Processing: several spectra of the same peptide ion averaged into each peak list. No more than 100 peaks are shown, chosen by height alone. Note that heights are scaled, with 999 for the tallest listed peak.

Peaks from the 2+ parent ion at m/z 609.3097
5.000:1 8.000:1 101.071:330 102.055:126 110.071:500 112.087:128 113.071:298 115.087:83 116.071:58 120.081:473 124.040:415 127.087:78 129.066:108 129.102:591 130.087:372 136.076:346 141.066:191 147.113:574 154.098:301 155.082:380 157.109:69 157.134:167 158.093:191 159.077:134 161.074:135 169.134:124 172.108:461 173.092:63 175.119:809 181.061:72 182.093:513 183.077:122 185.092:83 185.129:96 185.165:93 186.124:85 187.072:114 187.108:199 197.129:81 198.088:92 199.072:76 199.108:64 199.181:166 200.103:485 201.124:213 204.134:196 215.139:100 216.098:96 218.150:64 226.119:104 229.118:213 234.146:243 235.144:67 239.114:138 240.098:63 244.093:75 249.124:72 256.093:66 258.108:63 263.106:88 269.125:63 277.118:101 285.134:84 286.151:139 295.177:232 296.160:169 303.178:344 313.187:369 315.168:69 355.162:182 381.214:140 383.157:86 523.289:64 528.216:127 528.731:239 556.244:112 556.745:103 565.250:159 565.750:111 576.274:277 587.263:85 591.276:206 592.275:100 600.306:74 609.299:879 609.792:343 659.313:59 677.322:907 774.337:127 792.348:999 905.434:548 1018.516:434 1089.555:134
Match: QALIDTGSEQR (0.99)
Mods: none; Formula: C49H84N16O20; Calculated monoisotopic mass: 1216.6048 Da; Cleavages seen: 8 of 10; Organism: Escherichia coli; Stretches of unproven order: G7-E9
Peaks accounted for:
792.348	y7+
677.322	y6+
175.119	y1+
905.434	y8+
182.093	b2-H2O+
200.103	b2+
172.108	a2+
1018.516	y9+
313.187	b3+
303.178	y2+
101.071	a1+
576.274	y5+
295.177	b3-H2O+
201.124	internal ID-CO
229.118	internal ID
141.066	internal TG-H2O
158.093	y1-NH3+
296.160	b3-NH3+
157.134	internal AL-CO
286.151	y2-NH3+
159.077	internal TG
1089.555	y10+
112.087	imm(R-NH3)
774.337	y7-H2O+
102.055	imm(E)
183.077	b2-NH3+
185.129	internal AL
600.306	parent-H2O++
157.109	y1-H2O+
523.289	b5-H2O+
240.098	internal EQ-H2O
258.108	internal EQ
659.313	y6-H2O+

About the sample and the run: Sampled organism(s): Escherichia coli. Fragmentation mode: HCD.